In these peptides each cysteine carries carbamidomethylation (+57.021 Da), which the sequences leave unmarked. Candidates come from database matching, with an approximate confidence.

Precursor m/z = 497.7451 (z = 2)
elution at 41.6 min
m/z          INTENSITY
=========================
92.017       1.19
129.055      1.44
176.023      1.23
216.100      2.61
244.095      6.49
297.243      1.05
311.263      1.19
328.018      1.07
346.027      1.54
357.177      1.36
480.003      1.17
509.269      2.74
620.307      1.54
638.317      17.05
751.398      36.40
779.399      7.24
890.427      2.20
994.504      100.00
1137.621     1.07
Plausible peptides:
  NEIESQFK: 90%
Chemical formula: C43H67N11O16 | Backbone bonds with an ion: 3 of 7
Marked peaks: 216.100 -> a2, 244.095 -> b2, 357.177 -> b3, 509.269 -> y4, 620.307 -> y5-H2O, 638.317 -> y5, 751.398 -> y6

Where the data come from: Organism of origin: Pseudomonas fluorescens. The proteins had been digested by trypsin. Instrument | TripleTOF 6600.